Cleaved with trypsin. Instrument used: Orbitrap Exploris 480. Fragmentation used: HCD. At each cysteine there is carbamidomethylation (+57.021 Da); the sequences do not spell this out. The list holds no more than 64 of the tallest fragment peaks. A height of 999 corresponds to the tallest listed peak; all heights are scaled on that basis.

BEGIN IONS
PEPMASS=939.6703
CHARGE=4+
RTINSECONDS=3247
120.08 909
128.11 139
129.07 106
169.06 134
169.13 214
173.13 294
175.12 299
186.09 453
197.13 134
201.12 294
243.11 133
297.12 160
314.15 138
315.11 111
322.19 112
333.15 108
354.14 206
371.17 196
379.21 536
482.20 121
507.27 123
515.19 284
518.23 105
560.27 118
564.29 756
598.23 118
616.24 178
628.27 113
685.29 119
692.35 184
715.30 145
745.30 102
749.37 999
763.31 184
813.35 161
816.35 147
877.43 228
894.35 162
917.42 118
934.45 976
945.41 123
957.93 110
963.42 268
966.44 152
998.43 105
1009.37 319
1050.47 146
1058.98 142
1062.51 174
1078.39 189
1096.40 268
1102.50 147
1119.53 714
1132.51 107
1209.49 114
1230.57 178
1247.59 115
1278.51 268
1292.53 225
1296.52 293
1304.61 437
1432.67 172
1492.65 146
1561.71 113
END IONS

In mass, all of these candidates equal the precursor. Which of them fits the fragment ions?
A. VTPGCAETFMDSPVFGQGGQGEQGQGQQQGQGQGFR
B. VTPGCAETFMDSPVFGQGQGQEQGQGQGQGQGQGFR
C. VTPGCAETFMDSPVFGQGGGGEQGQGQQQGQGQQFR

Candidate B. For the b and y ions, the match counts are 19 for A, 27 for B and 13 for C.

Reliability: 0.99
Peak labels: 120.08 is F immonium, 169.13 is internal PV-CO, 173.13 is a2, 175.12 is y1, 186.09 is internal GQ, 197.13 is internal PV, 201.12 is b2, 243.11 is internal GQG, 314.15 is internal QGQ, 315.11 is internal PGC, 322.19 is y2, 333.15 is internal FGQ, 371.17 is internal GQGQ, 379.21 is y3, 507.27 is y4, 515.19 is internal PGCAE, 560.27 is y11++, 564.29 is y5, 616.24 is internal PGCAET, 692.35 is y6, 715.30 is b7, 749.37 is y7, 816.35 is b8, 877.43 is y8, 917.42 is y9-NH3, 934.45 is y9, 945.41 is b9-H2O, 957.93 is y19-NH3++, 963.42 is b9, 966.44 is y19++, 1050.47 is y21-NH3++, 1058.98 is y21++, 1062.51 is y10, 1102.50 is y11-NH3, 1119.53 is y11, 1132.51 is y22++, 1209.49 is b11, 1230.57 is y24++, 1247.59 is y12, 1278.51 is b12-H2O, 1296.52 is b12, 1304.61 is y13, 1432.67 is y14, 1492.65 is b14, 1561.71 is y15